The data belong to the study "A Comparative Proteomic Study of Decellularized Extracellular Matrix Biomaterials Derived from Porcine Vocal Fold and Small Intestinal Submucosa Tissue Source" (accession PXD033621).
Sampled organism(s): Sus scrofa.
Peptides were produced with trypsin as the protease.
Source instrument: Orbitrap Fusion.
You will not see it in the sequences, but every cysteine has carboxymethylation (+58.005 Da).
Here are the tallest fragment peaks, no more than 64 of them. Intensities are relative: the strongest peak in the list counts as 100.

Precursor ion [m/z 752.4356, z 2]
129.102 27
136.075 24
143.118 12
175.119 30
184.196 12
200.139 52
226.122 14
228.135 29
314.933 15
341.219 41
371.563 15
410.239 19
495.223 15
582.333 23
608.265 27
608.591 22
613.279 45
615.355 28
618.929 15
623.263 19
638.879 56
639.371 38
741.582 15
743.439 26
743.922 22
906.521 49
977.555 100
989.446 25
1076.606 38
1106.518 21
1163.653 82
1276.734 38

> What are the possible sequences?
NLLSVAYKNVVGAR, probability 99%

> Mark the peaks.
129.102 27 ?
136.075 24 immonium Y
143.118 12 ?
175.119 30 y1
184.196 12 ?
200.139 52 a2
226.122 14 ?
228.135 29 b2
314.933 15 ?
341.219 41 b3
371.563 15 ?
410.239 19 b4-H2O
495.223 15 ?
582.333 23 y11++
608.265 27 ?
608.591 22 ?
613.279 45 ?
615.355 28 y6
618.929 15 ?
623.263 19 ?
638.879 56 y12++
639.371 38 ?
741.582 15 ?
743.439 26 y7
743.922 22 parent-NH3++
906.521 49 y8
977.555 100 y9
989.446 25 ?
1076.606 38 y10
1106.518 21 ?
1163.653 82 y11
1276.734 38 y12

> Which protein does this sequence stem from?
14-3-3 protein beta/alpha (A0A480LG53), residues 105 to 118; it is shared, with other genes numbering 11.

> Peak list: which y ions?
y1, y6, y7, y8, y9, y10, y11 and y12.

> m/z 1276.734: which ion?
At m/z 1276.734 the ion is y12, which denotes the last 12 residues (LSVAYKNVVGAR), charge 1+.

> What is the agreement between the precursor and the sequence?
We calculate m/z 752.4357, so the error is -0.2 ppm.